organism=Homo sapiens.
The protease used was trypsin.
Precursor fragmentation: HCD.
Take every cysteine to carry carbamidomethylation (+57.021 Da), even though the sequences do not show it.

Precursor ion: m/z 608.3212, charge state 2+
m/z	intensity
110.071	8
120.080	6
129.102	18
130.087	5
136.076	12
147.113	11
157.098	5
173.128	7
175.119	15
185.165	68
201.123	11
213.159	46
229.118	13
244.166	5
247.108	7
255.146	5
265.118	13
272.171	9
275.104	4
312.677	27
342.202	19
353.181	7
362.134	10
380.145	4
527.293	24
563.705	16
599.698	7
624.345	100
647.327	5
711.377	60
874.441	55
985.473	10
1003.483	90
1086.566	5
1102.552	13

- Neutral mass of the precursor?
  It comes to 1214.628 Da, via (m/z − 1.00728) × 2.

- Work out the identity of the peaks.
  175.119 [y(1) +R], 272.171 [y(2) +P], 527.293 [y(5) +PSA], 624.345 [y(6) +P], 312.677 [y(6)^2+], 711.377 [y(7) +S], 874.441 [y(8) +Y], 1003.483 [y(9) +E], 1102.552 [y(10) +V], 213.159 [b(2) +IV], 342.202 [b(3) +E], 255.146 [y(2)-NH3], 985.473 [y(9)-H2O], 185.165 [a(2)], 201.123 [internal VE-CO], 229.118 [internal VE], 353.181 [internal PPSA], 362.134 [internal EYS-H2O], 380.145 [internal EYS], 136.076 [imm. Y]

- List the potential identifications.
  IVEYSPPSAPR [0.99]

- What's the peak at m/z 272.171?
  At m/z 272.171: y(2), corresponding to the last 2 residues (PR), charge 1+.

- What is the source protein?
  Bromodomain-containing protein 1 (BRD1, O95696), residues 124 to 134.

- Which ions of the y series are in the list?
  y1, y2, y5, y6, y7, y8, y9 and y10.

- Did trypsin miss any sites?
  No.